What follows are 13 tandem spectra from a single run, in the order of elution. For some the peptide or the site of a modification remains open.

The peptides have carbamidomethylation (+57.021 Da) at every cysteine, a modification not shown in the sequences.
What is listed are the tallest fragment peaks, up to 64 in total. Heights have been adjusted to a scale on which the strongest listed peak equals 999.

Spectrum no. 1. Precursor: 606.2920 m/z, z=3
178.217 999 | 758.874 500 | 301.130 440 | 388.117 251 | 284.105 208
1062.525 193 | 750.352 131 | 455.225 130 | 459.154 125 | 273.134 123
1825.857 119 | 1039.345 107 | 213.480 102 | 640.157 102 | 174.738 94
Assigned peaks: y8 = 1062.525, y12^2+ = 758.874, b2 +YH = 301.130, y12-17^2+ = 750.352, a2 = 273.134, PDKN internal = 455.225
Proposed peptides: {"YHPDKNPNEGEK[GG]FK": 0.45, "YHPDK[GG]NPNEGEKFK": 0.15}

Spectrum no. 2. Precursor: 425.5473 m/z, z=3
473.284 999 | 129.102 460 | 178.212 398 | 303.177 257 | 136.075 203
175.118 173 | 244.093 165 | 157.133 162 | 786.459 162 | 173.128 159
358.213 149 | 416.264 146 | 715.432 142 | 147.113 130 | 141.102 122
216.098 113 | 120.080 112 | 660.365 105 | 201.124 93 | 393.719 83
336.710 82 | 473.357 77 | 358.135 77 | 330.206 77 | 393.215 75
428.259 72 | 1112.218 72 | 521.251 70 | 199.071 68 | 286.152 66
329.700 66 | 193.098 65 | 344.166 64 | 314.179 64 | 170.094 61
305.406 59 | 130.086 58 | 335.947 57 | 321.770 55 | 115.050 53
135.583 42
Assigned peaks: y1 +R = 175.118, y2 +Q = 303.177, y3 +L = 416.264, y4 +G = 473.284, y5^2+ +K[GG] = 358.213, y6 +A = 786.459, b2 +NE = 244.093, b3 +N = 358.135, y2-17 = 286.152, a2 = 216.098
Proposed peptides: {"NENMAK[GG]GLQR": 0.99}
PTMs: a diglycine remnant of ubiquitin on K6
Mass error: +0.3 ppm
Backbone bonds with an ion: 8 of 9

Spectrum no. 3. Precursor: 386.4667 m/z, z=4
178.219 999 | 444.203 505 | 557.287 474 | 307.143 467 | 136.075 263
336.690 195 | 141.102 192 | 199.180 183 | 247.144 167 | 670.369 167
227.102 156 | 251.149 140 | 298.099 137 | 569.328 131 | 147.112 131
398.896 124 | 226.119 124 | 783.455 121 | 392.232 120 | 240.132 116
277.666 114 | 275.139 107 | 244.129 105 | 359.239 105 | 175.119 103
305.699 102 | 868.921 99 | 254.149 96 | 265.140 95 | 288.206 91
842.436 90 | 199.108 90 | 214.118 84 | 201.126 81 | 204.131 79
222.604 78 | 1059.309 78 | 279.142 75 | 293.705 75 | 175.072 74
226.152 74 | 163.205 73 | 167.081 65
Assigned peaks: y1 +K = 147.112, y2 +C = 307.143, y3 +H = 444.203, y3^2+ = 222.604, y4 +I = 557.287, y4^2+ = 279.142, y5 +I = 670.369, y6 +L = 783.455, y6^2+ = 392.232, y9^2+ +PEK = 569.328, imm(Y) = 136.075
Proposed peptides: {"K[GG]YPEKLIIHCK": 0.95}
PTMs: a diglycine remnant of ubiquitin on K1
Mass error: -0.7 ppm
Backbone bonds with an ion: 7 of 10

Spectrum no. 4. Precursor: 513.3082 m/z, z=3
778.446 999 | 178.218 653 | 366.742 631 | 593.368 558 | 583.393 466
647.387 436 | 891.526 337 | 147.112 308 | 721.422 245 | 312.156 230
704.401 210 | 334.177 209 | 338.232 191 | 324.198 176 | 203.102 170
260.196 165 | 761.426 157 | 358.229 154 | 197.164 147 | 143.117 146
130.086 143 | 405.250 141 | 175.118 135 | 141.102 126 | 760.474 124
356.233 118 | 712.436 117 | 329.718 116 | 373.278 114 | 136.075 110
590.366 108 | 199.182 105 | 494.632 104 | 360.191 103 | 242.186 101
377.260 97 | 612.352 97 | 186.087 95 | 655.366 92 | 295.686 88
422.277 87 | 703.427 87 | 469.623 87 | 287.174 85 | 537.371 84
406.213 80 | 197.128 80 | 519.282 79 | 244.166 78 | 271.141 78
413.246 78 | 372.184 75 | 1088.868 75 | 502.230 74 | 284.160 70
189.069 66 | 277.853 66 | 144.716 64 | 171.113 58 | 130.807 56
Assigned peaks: y1 +K = 147.112, y2 +I = 260.196, y3 +L = 373.278, y5 +GY = 593.368, y6 +Q = 721.422, y7 +G = 778.446, y8 +I = 891.526, b2 +KI = 242.186, b3 +Y = 405.250, b4 +K[GG] = 647.387, b4^2+ = 324.198, b5 +I = 760.474, y1-17 = 130.086, y6-17 = 704.401, y7-17 = 761.426, a3 = 377.260, IG-28 internal = 143.117, IG internal = 171.113, GQ internal = 186.087, GYL internal = 334.177, imm(Y) = 136.075
Proposed peptides: {"KIYK[GG]IGQGYLIK": 0.95, "K[GG]IYKIGQGYLIK": 0.05}
PTMs: a diglycine remnant of ubiquitin on K4
Mass error: -0.0 ppm
Backbone bonds with an ion: 9 of 11

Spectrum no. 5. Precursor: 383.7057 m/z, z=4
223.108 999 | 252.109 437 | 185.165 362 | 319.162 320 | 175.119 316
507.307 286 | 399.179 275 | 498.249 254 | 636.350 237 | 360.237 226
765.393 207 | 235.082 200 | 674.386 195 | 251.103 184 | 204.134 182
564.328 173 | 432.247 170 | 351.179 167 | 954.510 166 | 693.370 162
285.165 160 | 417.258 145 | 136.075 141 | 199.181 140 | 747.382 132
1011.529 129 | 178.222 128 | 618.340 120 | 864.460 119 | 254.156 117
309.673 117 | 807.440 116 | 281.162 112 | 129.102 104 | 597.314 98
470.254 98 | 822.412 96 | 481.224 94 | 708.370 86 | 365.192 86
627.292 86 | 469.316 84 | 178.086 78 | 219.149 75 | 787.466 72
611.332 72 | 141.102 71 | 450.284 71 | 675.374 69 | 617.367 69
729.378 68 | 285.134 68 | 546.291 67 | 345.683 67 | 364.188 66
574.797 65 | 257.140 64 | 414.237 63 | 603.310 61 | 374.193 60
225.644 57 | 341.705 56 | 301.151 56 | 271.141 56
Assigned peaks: y1 +R = 175.119, y2 +K[GG] = 417.258, y3 +F = 564.328, y4 +E = 693.370, y5 +E = 822.412, y8^2+ +HFV = 603.310, b5 = 611.332, a2 = 185.165
Proposed peptides: {"LVNHFVEEFK[GG]R": 0.90}
PTMs: a diglycine remnant of ubiquitin on K10
Mass error: -0.4 ppm
Backbone bonds with an ion: 7 of 10

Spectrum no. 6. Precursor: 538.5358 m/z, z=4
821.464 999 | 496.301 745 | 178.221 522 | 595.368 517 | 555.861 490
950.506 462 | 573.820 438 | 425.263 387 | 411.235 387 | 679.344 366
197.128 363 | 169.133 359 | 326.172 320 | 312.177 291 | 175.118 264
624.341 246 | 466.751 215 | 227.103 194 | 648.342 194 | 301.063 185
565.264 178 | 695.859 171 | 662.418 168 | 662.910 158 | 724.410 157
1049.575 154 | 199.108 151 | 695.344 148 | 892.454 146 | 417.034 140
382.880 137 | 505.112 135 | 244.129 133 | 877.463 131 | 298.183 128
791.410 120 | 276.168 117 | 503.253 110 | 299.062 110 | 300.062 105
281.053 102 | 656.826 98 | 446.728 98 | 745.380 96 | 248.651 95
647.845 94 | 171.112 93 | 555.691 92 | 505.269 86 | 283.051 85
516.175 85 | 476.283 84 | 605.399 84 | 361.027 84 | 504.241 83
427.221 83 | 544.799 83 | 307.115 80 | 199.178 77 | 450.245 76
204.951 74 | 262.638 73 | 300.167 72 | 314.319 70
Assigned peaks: y1 +R = 175.118, y2 +H = 312.177, y3 +I = 425.263, y4 +A = 496.301, y4^2+ = 248.651, y5 +V = 595.368, y6 +E = 724.410, y7 +P = 821.464, y7^2+ = 411.235, y8 +E = 950.506, y9 +V = 1049.575, y10^2+ +P = 573.820, y10^3+ = 382.880, y11^2+ +T = 624.341, b4 = 504.241, b8^2+ = 503.253, y8-18^2+ = 466.751, b11-18^2+ = 656.826, PV-28 internal = 169.133, VA internal = 171.112, PV internal = 197.128, TP internal = 199.108, EP internal = 227.103, KD internal = 244.129, GK[GG] internal = 300.167, PVE internal = 326.172, TPVE internal = 427.221
Proposed peptides: {"[Acetyl]-AFKDTGK[GG]TPVEPEVAIHR": 0.65, "[Acetyl]-AFK[GG]DTGKTPVEPEVAIHR": 0.35}

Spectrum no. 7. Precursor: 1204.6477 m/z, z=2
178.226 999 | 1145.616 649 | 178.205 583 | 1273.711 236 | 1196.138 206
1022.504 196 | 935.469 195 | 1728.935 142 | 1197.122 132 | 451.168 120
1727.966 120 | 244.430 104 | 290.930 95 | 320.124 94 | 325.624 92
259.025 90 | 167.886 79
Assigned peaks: y10 = 1145.616, y11 +K = 1273.711, y15 = 1727.966, b9 = 1022.504, b3-18 = 320.124, b4-18 = 451.168, precursor-17^2+ = 1196.138
Proposed peptides: {"SYSMIVNNLLKPISVEGSSK[GG]K": 0.90}
PTMs: a diglycine remnant of ubiquitin on K20
Mass error: +1.1 ppm
Backbone bonds with an ion: 4 of 20

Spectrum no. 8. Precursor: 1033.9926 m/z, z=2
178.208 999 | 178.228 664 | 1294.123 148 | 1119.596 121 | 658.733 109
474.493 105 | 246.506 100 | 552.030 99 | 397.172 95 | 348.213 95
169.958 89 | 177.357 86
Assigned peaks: y9 = 1119.596, b4 = 397.172
Proposed peptides: {"[Gln->pyro-Glu]-QDLGFFQETK[GG]TGELNSR": 0.60}

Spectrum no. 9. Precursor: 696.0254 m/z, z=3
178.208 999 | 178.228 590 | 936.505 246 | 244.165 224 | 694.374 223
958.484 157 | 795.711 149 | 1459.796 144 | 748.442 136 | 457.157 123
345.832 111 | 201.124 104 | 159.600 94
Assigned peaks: y5 = 694.374, y6 +K[GG] = 936.505, y11 = 1459.796, y15^2+ = 958.484, PEDD internal = 457.157
Proposed peptides: {"GLPEDDPDIVVK[GG]GWLYR": 0.90}
PTMs: a diglycine remnant of ubiquitin on K12
Mass error: +0.6 ppm
Backbone bonds with an ion: 4 of 16

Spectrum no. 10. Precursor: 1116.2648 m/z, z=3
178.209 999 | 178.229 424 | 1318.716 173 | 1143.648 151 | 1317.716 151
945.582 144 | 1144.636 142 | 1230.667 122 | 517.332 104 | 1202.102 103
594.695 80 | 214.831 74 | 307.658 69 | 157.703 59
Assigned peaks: y5 = 517.332, y11 = 1143.648, y12 +S = 1230.667, y13 +S = 1317.716, b7 = 945.582, y13 13C = 1318.716
Proposed peptides: {"LLISK[GG]LYPGESIGQTSDISSPELMGVGSLLK": 0.60}

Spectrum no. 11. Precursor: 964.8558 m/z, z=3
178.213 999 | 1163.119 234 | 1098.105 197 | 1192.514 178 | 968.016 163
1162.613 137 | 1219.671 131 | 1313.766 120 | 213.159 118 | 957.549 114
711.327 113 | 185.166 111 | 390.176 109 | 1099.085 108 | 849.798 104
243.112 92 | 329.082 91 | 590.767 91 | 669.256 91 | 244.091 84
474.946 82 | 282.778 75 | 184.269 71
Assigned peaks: y8 = 957.549, y12 = 1313.766, y16^2+ = 968.016, y18^2+ +FL = 1098.105, y19^2+ +E = 1162.613, b2 +VL = 213.159, a2 = 185.166, y19^2+ 13C = 1163.119
Proposed peptides: {"VLDQIEFLDTK[GG]YSVGIHNLLAYVK": 0.90}
PTMs: a diglycine remnant of ubiquitin on K11
Mass error: +0.8 ppm
Backbone bonds with an ion: 6 of 23

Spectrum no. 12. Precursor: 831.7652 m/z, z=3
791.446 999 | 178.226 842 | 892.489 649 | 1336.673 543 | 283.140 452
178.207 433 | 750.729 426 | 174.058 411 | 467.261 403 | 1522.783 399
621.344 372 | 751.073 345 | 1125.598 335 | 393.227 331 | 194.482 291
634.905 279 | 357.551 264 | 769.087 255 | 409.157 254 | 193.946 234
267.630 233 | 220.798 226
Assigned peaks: y3 +FAR = 393.227, y5 +VE = 621.344, y7 +GL = 791.446, y8 +T = 892.489, y11 +SDK[GG] = 1336.673, y13 +SV = 1522.783, b1 +[Acetyl]-M = 174.058, PGQ internal = 283.140, PGQLA internal = 467.261
Proposed peptides: {"[Acetyl]-MAPGQLALFSVSDK[GG]TGLVEFAR": 0.90}
PTMs: acetylation on the N-terminus and a diglycine remnant of ubiquitin on K14
Mass error: +0.2 ppm
Backbone bonds with an ion: 7 of 21

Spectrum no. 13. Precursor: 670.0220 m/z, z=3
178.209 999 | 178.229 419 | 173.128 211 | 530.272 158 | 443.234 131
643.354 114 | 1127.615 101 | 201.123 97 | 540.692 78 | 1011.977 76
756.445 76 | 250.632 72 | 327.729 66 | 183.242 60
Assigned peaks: y4 = 443.234, y5 +S = 530.272, y6 +L = 643.354, y7 +L = 756.445, y9 +K[GG]E = 1127.615, b2 +SI = 201.123, a2 = 173.128
Proposed peptides: {"SIFDFSALK[GG]ELLSGPNR": 0.90}
PTMs: a diglycine remnant of ubiquitin on K9
Mass error: +0.8 ppm
Backbone bonds with an ion: 6 of 16

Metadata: The sample was obtained from Homo sapiens. Sample details: strain: HEK293T; material: cells; genotype: mysterin wild type overexpression; extract: K-ε-GG ubiquitin remnant peptide enrichment. enzyme=trypsin. Instrument = Orbitrap Fusion Lumos; fragmentation = HCD.